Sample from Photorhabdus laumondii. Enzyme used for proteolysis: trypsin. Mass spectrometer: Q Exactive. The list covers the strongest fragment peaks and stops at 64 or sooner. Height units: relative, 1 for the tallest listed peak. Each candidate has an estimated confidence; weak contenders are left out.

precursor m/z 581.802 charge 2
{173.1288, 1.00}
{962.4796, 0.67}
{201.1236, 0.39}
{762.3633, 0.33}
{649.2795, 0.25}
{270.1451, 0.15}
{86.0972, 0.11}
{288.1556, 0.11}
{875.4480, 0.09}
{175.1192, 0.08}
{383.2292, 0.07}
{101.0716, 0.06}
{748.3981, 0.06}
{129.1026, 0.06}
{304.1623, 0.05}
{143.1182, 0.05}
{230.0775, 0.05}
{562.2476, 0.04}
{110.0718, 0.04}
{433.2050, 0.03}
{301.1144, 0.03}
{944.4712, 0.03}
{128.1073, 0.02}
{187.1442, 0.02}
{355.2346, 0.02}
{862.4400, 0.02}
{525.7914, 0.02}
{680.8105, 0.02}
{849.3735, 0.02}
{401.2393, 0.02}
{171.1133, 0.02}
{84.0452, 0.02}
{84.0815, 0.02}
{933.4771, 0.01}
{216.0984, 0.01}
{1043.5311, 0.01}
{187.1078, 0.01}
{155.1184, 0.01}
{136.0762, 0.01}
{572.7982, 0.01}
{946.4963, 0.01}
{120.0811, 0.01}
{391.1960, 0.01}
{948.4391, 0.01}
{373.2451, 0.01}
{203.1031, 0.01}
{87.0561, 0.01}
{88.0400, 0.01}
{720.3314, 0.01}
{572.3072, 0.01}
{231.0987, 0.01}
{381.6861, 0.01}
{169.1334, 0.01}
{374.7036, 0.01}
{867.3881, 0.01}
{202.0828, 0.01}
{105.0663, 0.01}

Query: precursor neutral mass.
Take the m/z, subtract 1.00728, multiply what remains by 2, and you get 1161.589 Da.

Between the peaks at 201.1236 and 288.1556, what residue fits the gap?
Measured gap 87.0320 versus residue mass 87.0320: a match to serine (S).

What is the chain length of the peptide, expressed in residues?
Number of residues: 10.

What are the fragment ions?
84.0452 -> imm. E-H2O | 86.0972 -> imm. L/I | 173.1288 -> a2 | 175.1192 -> y1 | 187.1078 -> VS internal | 201.1236 -> b2 | 270.1451 -> b3-H2O | 288.1556 -> b3 | 304.1623 -> y2 | 373.2451 -> a4 | 381.6861 -> y6^2 | 383.2292 -> b4-H2O | 401.2393 -> b4 | 433.2050 -> y3 | 562.2476 -> y4 | 572.7982 -> parent-H2O^2 | 649.2795 -> y5 | 762.3633 -> y6 | 875.4480 -> y7 | 944.4712 -> y8-H2O | 962.4796 -> y8 | 1043.5311 -> y9-H2O

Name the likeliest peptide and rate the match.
{"TVSILSEEER": "99%"}

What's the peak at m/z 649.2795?
The peak at m/z 649.2795 is y5: the last 5 residues (SEEER), charge 1+.